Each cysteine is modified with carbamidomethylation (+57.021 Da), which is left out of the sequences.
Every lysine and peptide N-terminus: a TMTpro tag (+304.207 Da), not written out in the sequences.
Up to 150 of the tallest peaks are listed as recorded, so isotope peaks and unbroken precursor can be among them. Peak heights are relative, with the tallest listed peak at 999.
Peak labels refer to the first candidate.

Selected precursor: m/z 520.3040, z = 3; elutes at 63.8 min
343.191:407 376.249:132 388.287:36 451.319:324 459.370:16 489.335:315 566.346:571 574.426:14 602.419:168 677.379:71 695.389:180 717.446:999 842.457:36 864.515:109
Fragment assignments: 376.249 -> b1; 451.319 -> y1; 489.335 -> b2; 566.346 -> y2; 574.426 -> a3; 602.419 -> b3; 677.379 -> y3-H2O; 695.389 -> y3; 717.446 -> b4; 842.457 -> y4; 864.515 -> b5
Ranked matches:
  ALLDFEDK - 99%
Modifications: only the fixed ones | Elemental formula: C59[13C]14H117N11[15N]4O21 | Intensity explained: 86% | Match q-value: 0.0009 | Organism: Homo sapiens | Stretches of unproven order: none

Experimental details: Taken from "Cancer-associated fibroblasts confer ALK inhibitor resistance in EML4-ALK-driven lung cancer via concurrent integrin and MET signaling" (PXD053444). Sample species: Homo sapiens. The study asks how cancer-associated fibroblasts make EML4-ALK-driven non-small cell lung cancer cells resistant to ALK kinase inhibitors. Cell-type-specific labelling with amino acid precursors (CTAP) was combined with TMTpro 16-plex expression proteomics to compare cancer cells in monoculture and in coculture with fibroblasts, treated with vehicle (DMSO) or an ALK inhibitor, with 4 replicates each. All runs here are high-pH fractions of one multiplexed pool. Sample details: run type: fraction series; extract: whole proteome (no phospho-enrichment); tmt channels: vehicle (DMSO) or ALK inhibitor (AL1), monoculture or coculture with fibroblasts, 4 replicates each; fraction: 16. The proteins had been digested by trypsin. MS used: Q Exactive.